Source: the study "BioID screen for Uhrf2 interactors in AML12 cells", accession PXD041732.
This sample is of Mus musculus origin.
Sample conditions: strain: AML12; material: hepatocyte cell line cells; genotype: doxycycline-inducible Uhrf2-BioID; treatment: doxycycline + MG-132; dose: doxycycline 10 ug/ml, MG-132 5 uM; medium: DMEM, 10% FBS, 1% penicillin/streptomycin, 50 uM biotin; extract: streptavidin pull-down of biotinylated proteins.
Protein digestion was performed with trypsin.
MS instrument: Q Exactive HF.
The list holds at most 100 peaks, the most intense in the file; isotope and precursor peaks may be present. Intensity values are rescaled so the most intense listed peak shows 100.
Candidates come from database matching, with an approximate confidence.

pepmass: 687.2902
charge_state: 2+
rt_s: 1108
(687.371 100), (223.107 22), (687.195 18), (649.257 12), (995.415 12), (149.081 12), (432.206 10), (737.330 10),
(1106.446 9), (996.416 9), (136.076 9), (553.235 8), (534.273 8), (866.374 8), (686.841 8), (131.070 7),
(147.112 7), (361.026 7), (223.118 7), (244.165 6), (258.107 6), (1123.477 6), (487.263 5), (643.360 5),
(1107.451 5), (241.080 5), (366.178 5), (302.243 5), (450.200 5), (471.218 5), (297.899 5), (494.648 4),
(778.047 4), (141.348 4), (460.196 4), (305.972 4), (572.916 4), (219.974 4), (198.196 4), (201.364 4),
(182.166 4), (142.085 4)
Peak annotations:
y1 +K	147.112
y7	737.330
y8 +E	866.374
y9 +E	995.415
y10 +Q	1123.477
y10-NH3	1106.446
y10-H2O^2+	553.235
a2	223.107
imm(Y)	136.076
y9 isotope	996.416
y10-NH3 isotope	1107.451
Proposed peptide: SYQEEEADSTSK
Confidence: 90%
Elemental formula: C55H84N14O27; Error: +2.0 ppm; Share of listed intensity explained: 27%; Precursor neutral mass: 1372.566 Da; Order not fixed by the main ion series: S1-Y2, E6-S11